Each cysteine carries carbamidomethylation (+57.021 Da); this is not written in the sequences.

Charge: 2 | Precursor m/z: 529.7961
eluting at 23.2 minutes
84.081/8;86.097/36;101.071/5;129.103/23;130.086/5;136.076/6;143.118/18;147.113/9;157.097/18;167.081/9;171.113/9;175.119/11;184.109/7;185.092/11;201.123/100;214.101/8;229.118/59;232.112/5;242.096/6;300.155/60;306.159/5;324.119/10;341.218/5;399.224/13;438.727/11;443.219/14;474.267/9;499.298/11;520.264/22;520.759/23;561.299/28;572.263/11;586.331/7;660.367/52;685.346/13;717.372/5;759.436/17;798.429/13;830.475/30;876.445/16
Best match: DIAVVSGQAAK
Confidence: very high, 99%
PTMs: none
Precursor mass error: +0.8 ppm
Intensity explained: 66%
Backbone bonds with an ion: 6 of 10
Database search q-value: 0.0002
Taxon: Psylliodes chrysocephalus
Precursor neutral mass: 1057.578 Da
Stretches of unproven order: D1-I2, G7-A10
Identified fragments:
a2+: 201.123
b3+: 300.155
b2+: 229.118
y7+: 660.367
immonium L/I: 86.097
y9+: 830.475
y6+: 561.299
y1-H2O+: 129.103
AV-CO internal: 143.118
y8+: 759.436
b4+: 399.224
y5+: 474.267
AV internal: 171.113
y1+: 147.113
immonium K-NH3: 84.081
y1-NH3+: 130.086
immonium Q: 101.071

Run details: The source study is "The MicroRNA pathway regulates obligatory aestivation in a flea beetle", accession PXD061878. The sample was taken from Psylliodes chrysocephalus. Conditions of this sample: material: whole body, adult females (pool of 4). The protease here was trypsin. Acquired on Q Exactive with HCD.